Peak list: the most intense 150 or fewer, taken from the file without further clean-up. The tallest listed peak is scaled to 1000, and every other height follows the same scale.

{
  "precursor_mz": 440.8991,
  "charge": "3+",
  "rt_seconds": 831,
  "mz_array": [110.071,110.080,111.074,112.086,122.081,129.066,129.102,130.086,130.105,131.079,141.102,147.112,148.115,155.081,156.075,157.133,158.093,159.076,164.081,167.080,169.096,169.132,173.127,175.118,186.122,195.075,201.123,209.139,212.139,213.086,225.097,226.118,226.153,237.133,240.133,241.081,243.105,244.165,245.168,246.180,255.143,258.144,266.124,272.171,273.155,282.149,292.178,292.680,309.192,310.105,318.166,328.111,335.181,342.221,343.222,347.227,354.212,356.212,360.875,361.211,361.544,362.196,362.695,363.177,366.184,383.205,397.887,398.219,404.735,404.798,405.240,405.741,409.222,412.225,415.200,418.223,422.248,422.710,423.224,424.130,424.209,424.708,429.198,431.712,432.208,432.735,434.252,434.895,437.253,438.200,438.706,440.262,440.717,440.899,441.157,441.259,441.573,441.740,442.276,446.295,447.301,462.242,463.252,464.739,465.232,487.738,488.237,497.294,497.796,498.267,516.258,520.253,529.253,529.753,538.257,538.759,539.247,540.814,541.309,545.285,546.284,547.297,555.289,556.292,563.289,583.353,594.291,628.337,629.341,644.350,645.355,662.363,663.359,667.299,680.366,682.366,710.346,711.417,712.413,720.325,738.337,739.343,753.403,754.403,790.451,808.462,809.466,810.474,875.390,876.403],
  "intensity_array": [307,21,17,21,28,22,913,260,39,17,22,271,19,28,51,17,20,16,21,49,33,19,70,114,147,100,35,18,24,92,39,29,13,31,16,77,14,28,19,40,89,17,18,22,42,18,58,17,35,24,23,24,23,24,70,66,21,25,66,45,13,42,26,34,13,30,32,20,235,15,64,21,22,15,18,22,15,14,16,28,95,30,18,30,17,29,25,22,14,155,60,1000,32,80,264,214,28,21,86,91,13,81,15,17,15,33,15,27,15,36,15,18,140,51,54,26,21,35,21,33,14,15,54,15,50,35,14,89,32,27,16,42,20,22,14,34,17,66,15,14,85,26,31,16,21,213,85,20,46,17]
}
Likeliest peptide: [Glu->pyro-Glu]-EESGKPGAHVTVK [favoured, 75%]
Measured neutral mass: 1319.675 Da
Fragment assignments:
* 110.071 = H immonium
* 111.074 = H immonium 13C
* 129.066 = int(GA)
* 129.102 = y1-H2O
* 130.086 = y1-NH3
* 130.105 = y1-H2O 13C
* 147.112 = y1
* 148.115 = y1 13C
* 155.081 = int(PG)
* 173.127 = int(VT-CO)
* 186.122 = int(GK)
* 201.123 = int(VT)
* 209.139 = int(HV-CO)
* 213.086 = a2
* 226.118 = int(PGA)
* 226.153 = int(KP)
* 237.133 = int(HV)
* 241.081 = b2
* 246.180 = y2
* 255.143 = int(SGK-H2O)
* 266.124 = int(GAH)
* 273.155 = int(SGK)
* 292.178 = y5 2+
* 292.680 = y5 2+ 13C
* 310.105 = b3-H2O
* 328.111 = b3
* 347.227 = y3
* 354.212 = int(KPGA)
* 356.212 = y7 2+
* 360.875 = y11 3+
* 361.211 = y11 3+ 13C
* 361.544 = y11 3+ 13C2
* 363.177 = int(PGAH)
* 404.735 = y8 2+
* 405.240 = y8 2+ 13C
* 405.741 = y8 2+ 13C2
* 429.198 = b9-H2O 2+
* 434.895 = p-H2O 3+
* 438.200 = b9 2+
* 438.706 = b9 2+ 13C
* 440.899 = p 3+
* 446.295 = y4
* 447.301 = y4 13C
* 462.242 = int(PGAHV)
* 487.738 = b10 2+
* 488.237 = b10 2+ 13C
* 497.294 = y10 2+
* 497.796 = y10 2+ 13C
* 529.253 = b11-H2O 2+
* 529.753 = b11-H2O 2+ 13C
* 538.257 = b11 2+
* 538.759 = b11 2+ 13C
* 540.814 = y11 2+
* 563.289 = int(PGAHVT)
* 583.353 = y5
* 667.299 = b7
* 710.346 = a8
* 711.417 = y7
* 720.325 = b8-H2O
* 738.337 = b8
* 739.343 = b8 13C
* 790.451 = y8-H2O
* 808.462 = y8
* 809.466 = y8 13C
* 810.474 = y8 13C2
* 875.390 = b9

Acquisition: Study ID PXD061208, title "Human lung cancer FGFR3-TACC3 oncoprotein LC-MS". Sampled organism(s): Homo sapiens. The study looks for interaction partners that may mediate oncogenesis driven by the FGFR3-TACC3 fusion in lung cancer. FLAG immunoprecipitates from A549 cells expressing FGFR3 or one of two FGFR3-TACC3 fusion variants (FTS, FTL) were analysed by label-free quantitative proteomics. Sample details: strain: A549; material: cell lysate immunoprecipitate; genotype: FGFR3 overexpression; extract: anti-FLAG immunoprecipitation. Protein cleavage by trypsin. Spectra were acquired by HCD fragmentation; the instrument was Orbitrap Exploris 480.